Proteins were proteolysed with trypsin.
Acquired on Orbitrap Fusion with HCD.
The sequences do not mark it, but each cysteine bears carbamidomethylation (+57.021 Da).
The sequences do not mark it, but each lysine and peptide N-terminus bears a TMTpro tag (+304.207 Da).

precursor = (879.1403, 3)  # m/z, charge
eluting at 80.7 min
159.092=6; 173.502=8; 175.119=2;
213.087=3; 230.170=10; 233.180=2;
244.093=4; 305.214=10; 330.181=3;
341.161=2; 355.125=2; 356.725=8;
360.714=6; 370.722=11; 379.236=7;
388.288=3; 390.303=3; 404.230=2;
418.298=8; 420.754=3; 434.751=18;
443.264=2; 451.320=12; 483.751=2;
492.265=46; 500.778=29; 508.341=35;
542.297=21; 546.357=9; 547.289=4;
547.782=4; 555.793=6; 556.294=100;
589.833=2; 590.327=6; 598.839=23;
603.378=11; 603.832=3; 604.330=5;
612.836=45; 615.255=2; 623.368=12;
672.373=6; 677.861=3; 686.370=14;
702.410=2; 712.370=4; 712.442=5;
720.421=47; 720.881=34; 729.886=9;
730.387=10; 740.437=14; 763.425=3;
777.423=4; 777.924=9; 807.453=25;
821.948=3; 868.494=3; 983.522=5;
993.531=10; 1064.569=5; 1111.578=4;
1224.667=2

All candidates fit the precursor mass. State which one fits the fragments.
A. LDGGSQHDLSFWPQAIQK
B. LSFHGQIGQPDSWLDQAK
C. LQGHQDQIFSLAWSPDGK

It's C: LQGHQDQIFSLAWSPDGK. For the b and y ions, the match counts are 2 for A, 2 for B and 25 for C.

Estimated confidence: secure, 99%
Peak assignments: [(556.294, "b7++"), (720.421, "y4"), (492.265, "b6++"), (612.836, "b8++"), (508.341, "y2"), (720.881, "b10-H2O++"), (807.453, "y5"), (434.751, "b5++"), (740.437, "b4"), (686.370, "b9++"), (451.320, "y1"), (623.368, "y3"), (603.378, "b3"), (370.722, "b4++"), (993.531, "y6"), (730.387, "b10++ M+1"), (305.214, "cleaved tag"), (546.357, "b2"), (729.886, "b10++"), (418.298, "b1"), (360.714, "y4++"), (159.092, "immonium W"), (983.522, "b6"), (712.442, "a4"), (1064.569, "y7"), (547.289, "b7-H2O++"), (547.782, "b7-NH3++"), (777.423, "b11-H2O++"), (244.093, "QD internal"), (1111.578, "b7"), (868.494, "b5"), (821.948, "b12++"), (603.832, "b8-H2O++"), (390.303, "a1"), (213.087, "PD internal"), (677.861, "b9-NH3++"), (483.751, "b6-NH3++"), (404.230, "y5++"), (702.410, "y4-H2O"), (1224.667, "b8")]